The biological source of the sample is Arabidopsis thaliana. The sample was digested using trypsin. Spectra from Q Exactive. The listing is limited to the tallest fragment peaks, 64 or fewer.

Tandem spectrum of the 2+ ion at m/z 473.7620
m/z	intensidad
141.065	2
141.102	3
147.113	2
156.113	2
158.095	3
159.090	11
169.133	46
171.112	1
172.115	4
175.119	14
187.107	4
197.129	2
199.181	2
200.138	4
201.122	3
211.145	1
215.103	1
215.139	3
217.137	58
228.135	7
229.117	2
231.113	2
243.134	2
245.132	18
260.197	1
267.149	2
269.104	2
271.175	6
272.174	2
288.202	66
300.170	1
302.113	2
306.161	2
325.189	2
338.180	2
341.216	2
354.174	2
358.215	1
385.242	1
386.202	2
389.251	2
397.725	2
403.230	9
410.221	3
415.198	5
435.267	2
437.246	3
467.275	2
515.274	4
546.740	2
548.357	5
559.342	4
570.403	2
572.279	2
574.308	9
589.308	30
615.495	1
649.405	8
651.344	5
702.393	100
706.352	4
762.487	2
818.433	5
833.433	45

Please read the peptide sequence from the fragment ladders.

Precursor record: m/z 473.7620 | charge 2+ | neutral mass 945.509 Da.

The y series is read from the C-terminus and starts from water plus a proton (19.018):
y1 175.119: +156.101 = R
y2 288.202: +113.083 = L/I
y3 403.230: +115.028 = D
y4 589.308: +186.078 = W
y5 702.393: +113.085 = L/I
y6 833.433: +131.040 = M
Going from the last y ion to the whole peptide (MH+): 113.08 = L/I

The b ladder begins at 1.007 (a proton) and is read from the N-terminus:
b2 245.132: +244.125 = a gap that may be F + P, or L/I + M (this step gives no order)
b3 358.215: +113.083 = L/I

Record: peptide IMLWDLR, matched; mass 945.511 Da, calculated. These steps cannot tell L from I.

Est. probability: 0.99
Marked peaks: y1-NH3 (158.095), imm W (159.090), y1 (175.119), internal DL-CO (201.122), a2 (217.137), internal DL (229.117), b2 (245.132), y2-NH3 (271.175), internal LW-CO (272.174), y2 (288.202), internal LW (300.170), internal WD (302.113), b3 (358.215), y3-NH3 (386.202), y3 (403.230), internal LWD (415.198), y4-NH3 (572.279), y4 (589.308), y5 (702.393), y6 (833.433)